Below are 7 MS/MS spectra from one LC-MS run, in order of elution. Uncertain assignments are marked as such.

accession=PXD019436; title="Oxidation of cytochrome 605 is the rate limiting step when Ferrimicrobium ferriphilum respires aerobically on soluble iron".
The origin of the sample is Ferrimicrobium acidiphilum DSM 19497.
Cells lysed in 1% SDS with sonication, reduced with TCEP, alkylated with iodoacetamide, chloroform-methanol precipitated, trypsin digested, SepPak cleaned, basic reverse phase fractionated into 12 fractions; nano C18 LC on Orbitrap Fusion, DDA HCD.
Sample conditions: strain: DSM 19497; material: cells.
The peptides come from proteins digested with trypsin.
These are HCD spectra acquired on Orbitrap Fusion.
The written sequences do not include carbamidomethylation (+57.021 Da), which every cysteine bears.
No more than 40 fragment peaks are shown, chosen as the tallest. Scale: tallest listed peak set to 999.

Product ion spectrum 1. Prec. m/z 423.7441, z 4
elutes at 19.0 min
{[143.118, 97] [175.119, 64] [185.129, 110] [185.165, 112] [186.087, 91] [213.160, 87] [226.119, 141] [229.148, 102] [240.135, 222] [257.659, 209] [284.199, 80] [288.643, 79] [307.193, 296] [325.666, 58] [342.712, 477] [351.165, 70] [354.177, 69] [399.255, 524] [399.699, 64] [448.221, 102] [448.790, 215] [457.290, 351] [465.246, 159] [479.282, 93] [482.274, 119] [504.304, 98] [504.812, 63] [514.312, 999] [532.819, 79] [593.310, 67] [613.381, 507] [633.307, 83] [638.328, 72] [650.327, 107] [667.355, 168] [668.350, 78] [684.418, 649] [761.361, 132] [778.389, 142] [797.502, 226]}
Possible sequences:
1. EKPQQGQVLAVGPGKR (0.90)
Elemental formula: C73H126N24O22
Annotation: 514.312 is y5; 684.418 is y7; 399.255 is y8(2+); 613.381 is y6; 342.712 is y7(2+); 457.290 is y4; 307.193 is y6(2+); 797.502 is y8; 240.135 is b2-H2O; 448.790 is y9(2+); 257.659 is y5(2+); 465.246 is b4-H2O; 778.389 is b7-H2O; 226.119 is int. PQ; 482.274 is int. KPQQ; 185.165 is int. VL-CO; 185.129 is int. LA; 650.327 is b6-H2O; 229.148 is y4(2+); 504.304 is y10-NH3(2+); 186.087 is int. QG; 213.160 is int. VL; 284.199 is int. VLA; 532.819 is y11-NH3(2+); 638.328 is int. PQQGQV; 354.177 is int. PQQ; 593.310 is b5-H2O; 175.119 is y1; 325.666 is b6-H2O(2+)

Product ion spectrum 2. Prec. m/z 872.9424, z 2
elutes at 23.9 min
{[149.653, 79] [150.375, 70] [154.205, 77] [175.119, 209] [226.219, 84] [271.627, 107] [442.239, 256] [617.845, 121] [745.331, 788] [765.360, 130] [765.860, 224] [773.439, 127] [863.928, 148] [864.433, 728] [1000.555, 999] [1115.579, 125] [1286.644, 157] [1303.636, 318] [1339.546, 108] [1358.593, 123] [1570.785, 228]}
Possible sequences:
1. GRVEGMDQVGSNQVIR (0.90)
Elemental formula: C70H121N25O25S
Annotation: 1000.555 is y9; 745.331 is b7; 864.433 is parent-NH3(2+); 1303.636 is y12; 442.239 is b4; 1570.785 is b15; 175.119 is y1; 863.928 is parent-H2O(2+); 773.439 is y7; 1115.579 is y10; 1358.593 is b13

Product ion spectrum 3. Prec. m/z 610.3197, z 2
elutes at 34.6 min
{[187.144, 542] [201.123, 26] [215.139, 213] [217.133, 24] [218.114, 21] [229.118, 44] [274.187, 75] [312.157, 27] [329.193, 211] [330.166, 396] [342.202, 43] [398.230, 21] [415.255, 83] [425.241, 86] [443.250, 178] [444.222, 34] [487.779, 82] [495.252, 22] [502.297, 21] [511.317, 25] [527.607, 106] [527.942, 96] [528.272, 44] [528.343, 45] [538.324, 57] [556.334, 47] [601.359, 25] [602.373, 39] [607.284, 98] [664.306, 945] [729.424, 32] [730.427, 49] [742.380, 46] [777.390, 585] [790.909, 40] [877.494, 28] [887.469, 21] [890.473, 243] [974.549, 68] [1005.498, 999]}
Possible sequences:
1. TLDLLGYDGPR (0.99)
Elemental formula: C54H86N14O18
Annotation: 1005.498 is y9; 664.306 is y6; 777.390 is y7; 187.144 is a2; 330.166 is b3; 890.473 is y8; 215.139 is b2; 329.193 is y3; 443.250 is b4; 607.284 is y5; 425.241 is b4-H2O; 415.255 is a4; 538.324 is b5-H2O; 556.334 is b5; 528.343 is a5; 229.118 is int. LD; 342.202 is int. LDL; 444.222 is y4; 312.157 is b3-H2O; 201.123 is int. LD-CO

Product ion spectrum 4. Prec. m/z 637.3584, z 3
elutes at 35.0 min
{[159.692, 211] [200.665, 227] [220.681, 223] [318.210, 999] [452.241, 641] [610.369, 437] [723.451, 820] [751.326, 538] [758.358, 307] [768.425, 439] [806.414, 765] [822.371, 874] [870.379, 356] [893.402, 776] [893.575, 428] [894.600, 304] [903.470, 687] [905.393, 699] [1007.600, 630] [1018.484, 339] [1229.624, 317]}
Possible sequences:
1. RAPITAIIGNPPYSVGQR (0.60)
Annotation: 723.451 is b7; 806.414 is y7; 903.470 is y8; 452.241 is y8(2+); 1007.600 is b10; 610.369 is b6

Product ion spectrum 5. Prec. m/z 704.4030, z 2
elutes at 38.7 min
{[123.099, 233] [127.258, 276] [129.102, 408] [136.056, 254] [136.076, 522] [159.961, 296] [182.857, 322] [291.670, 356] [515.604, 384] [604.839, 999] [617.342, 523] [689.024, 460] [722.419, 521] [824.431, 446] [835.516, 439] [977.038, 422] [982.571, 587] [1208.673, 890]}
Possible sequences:
1. KAPEFLTGYLLR (0.90)
Elemental formula: C67H106N16O17
Annotation: 604.839 is y10(2+); 1208.673 is y10; 982.571 is y8; 617.342 is b11(2+); 136.076 is immonium Y; 722.419 is y6; 835.516 is y7

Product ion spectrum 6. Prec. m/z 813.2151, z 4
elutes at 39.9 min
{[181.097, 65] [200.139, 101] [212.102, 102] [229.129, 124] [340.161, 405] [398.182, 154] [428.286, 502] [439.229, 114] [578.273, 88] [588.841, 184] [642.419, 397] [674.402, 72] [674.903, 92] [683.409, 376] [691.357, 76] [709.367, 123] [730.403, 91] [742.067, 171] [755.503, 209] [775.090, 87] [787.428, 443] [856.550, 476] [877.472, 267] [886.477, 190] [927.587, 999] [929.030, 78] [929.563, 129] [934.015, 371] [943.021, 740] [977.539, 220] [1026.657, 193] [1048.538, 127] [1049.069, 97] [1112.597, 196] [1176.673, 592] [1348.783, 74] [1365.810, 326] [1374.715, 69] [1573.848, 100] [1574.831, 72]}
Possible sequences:
1. AKPITNTTHLVPWNPTLPNQVATITIPALK (0.90)
Elemental formula: C150H245N39O41
Annotation: 927.587 is y9; 943.021 is b17(2+); 1176.673 is b11; 428.286 is y4; 856.550 is y8; 787.428 is b14(2+); 340.161 is int. TTH; 642.419 is y6; 683.409 is y13(2+); 934.015 is b17-H2O(2+); 1365.810 is y13; 877.472 is b16-H2O(2+); 755.503 is y7; 1112.597 is b20(2+); 1026.657 is y10; 886.477 is b16(2+); 588.841 is b11(2+); 742.067 is b20(3+); 398.182 is int. PWN; 709.367 is int. PWNPTL; 439.229 is int. PNQV; 212.102 is int. NP; 200.139 is b2; 1573.848 is b14; 674.903 is y13-H2O(2+)+i; 730.403 is b13(2+); 775.090 is b21(3+); 1348.783 is y13-NH3; 674.402 is y13-H2O(2+)

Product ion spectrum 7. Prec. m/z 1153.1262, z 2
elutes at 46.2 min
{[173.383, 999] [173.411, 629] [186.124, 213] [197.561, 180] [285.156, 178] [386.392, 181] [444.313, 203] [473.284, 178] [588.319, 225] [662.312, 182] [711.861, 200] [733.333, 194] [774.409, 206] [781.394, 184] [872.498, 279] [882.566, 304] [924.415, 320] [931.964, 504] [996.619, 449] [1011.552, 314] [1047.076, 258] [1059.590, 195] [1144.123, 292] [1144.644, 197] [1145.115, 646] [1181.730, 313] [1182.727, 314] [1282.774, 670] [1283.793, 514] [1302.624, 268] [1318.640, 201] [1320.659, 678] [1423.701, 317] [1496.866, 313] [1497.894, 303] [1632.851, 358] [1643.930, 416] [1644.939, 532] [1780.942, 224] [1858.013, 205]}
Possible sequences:
1. NVAYDVFDVTGKNPLLDIALK (0.99)
Elemental formula: C106H169N25O32
Annotation: 1282.774 is y12; 1644.939 is y15+i; 996.619 is y9; 1643.930 is y15; 924.415 is b8; 1423.701 is b13; 1182.727 is y11+i; 1496.866 is y14; 1181.730 is y11; 882.566 is y8; 1144.123 is parent-H2O(2+); 186.124 is a2; 1858.013 is y17; 444.313 is y4; 662.312 is b6; 285.156 is b3